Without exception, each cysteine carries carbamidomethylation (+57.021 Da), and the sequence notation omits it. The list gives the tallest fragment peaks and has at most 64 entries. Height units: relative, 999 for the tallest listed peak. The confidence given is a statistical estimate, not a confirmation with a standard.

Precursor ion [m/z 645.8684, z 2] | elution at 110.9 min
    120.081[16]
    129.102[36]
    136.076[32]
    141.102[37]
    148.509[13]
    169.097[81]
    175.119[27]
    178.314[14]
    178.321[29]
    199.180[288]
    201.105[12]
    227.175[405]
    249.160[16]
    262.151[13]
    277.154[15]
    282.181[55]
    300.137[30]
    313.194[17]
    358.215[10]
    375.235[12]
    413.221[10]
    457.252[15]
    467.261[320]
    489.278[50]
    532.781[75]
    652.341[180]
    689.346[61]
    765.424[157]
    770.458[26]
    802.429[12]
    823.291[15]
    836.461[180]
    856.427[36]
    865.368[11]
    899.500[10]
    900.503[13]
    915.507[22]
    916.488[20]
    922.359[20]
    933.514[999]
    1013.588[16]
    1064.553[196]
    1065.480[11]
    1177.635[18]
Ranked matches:
1) LLMPALYNLSR (confidence 0.99)
Modified residues: none; Mass error: +4.4 ppm; Explained intensity: 89%; Measured neutral mass: 1289.722 Da; Residues whose order the peaks leave open: none
Fragment annotation:
imm Y	136.076
internal PA-CO	141.102
internal PA	169.097
y1	175.119
a2	199.180
b2	227.175
internal LY-CO	249.160
y2	262.151
internal LY	277.154
internal PAL	282.181
internal MPA	300.137
b3	358.215
y3	375.235
internal LMPA	413.221
y8^2	467.261
y4	489.278
y9^2	532.781
y5	652.341
y6	765.424
y7	836.461
y8-H2O	915.507
b8	916.488
y8	933.514
y9	1064.553
y10	1177.635

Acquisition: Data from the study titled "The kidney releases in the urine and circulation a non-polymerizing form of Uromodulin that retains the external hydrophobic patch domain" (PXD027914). The enzyme used for digestion was trypsin. Which fragmentation method? HCD.